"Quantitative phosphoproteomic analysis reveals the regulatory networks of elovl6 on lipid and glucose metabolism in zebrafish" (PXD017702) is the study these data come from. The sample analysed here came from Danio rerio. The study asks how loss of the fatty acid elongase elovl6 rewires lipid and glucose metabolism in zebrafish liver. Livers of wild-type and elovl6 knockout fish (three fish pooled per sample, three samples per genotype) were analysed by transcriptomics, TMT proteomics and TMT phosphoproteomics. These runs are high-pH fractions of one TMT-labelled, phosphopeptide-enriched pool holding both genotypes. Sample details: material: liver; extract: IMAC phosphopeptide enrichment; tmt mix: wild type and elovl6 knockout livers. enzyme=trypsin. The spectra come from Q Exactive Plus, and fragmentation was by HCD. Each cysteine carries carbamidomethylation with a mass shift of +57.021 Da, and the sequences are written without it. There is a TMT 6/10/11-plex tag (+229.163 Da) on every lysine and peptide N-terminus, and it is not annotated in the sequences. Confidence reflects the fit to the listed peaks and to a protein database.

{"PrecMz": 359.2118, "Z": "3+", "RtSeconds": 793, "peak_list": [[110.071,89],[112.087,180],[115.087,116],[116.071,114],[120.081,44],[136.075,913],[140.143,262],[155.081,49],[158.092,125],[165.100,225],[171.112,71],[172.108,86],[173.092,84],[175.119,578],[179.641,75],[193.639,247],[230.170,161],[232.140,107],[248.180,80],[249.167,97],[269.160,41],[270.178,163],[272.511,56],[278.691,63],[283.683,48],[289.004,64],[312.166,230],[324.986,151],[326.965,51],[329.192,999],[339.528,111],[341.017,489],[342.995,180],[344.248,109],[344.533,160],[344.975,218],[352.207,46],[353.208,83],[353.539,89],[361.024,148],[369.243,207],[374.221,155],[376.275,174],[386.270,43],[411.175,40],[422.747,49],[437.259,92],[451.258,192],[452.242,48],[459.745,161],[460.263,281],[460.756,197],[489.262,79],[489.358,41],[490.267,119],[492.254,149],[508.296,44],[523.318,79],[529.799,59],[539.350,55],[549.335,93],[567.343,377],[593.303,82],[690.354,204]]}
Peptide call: RPTYPGR
Reliability: very strong
Modifications: only the fixed ones
Chemical formula: C45[13C]4H79N14[15N]O12
Theoretical neutral mass: 1074.6137 Da
Error: -0.1 ppm
Backbone bonds with an ion: 6 of 6
Protein's organism: Danio rerio
Measured neutral mass: 1074.614 Da
Residues the ladder does not order: none
Peak identities:
112.087: imm R-NH3
136.075: imm Y
155.081: internal PG
158.092: y1-NH3
165.100: y3(2+)
175.119: y1
193.639: b1(2+)
230.170: intact tag
232.140: y2
283.683: b3-H2O(2+)
312.166: y3-NH3
329.192: y3
353.208: p-H2O(3+)
353.539: p-NH3(3+)
374.221: b4(2+)
386.270: b1
422.747: b5(2+)
451.258: b6(2+)
492.254: y4
567.343: b3-NH3
593.303: y5
690.354: y6